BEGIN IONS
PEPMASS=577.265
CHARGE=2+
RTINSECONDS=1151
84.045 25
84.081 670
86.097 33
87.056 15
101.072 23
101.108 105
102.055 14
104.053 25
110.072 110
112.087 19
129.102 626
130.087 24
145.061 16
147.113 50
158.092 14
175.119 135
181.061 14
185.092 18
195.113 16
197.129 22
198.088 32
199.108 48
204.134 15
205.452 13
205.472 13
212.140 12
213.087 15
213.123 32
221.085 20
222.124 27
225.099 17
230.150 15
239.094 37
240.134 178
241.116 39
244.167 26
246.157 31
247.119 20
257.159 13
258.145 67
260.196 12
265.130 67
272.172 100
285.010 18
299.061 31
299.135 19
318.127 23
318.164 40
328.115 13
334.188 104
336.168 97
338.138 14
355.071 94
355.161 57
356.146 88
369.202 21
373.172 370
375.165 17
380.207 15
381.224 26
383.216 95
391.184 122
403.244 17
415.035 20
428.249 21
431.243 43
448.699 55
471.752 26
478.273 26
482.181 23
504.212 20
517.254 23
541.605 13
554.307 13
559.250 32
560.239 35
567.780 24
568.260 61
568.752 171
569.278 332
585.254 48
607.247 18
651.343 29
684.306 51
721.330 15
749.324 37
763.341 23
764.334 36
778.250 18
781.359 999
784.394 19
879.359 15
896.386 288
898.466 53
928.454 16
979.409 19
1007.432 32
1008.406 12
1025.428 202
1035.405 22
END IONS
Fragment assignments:
y1 +R 175.12
y2 +A 246.16
y3 +H 383.22
y5 +GE 569.28
y6 +D 684.31
y7 +P 781.36
y7^2 391.18
y8 +D 896.39
y8^2 448.70
y9 +E 1025.43
b2 +KE 258.15
b3 +D 373.17
b5 +PD 585.25
b9 979.41
y1-17 158.09
y7-18 763.34
y7-17 764.33
y8-17 879.36
y9-17 1008.41
y9-18^2 504.21
b2-18 240.13
b2-17 241.12
b3-18 355.16
b3-17 356.15
a1 101.11
a2 230.15
precursor-18^2 568.26
precursor-17^2 568.75
internal DP-28 185.09
internal DP 213.09
internal DPD 328.12
internal PDGEHA 607.25
E-18 immonium 84.05
K-17 immonium 84.08
E immonium 102.06
H immonium 110.07
R-17 immonium 112.09
Sequence: KEDPDGEHAR
Match confidence: almost certain, 99%
Mods: none
Formula: C46H72N16O19
Theoretical neutral mass: 1152.5160 Da
Explained intensity: 65%
Bond coverage: 8 of 9
From protein: Heterogeneous nuclear ribonucleoprotein M (HNRNPM, P52272)
Residues: 145-154
Organism: Homo sapiens
Termini: one end was not made by the enzyme
Order not fixed by the main ion series: G6-E7

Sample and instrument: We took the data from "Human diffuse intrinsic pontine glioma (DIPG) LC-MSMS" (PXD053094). The sample was obtained from Homo sapiens. Enzymatic digestion was performed using trypsin. Fragment spectra were generated by HCD and measured on Q Exactive HF.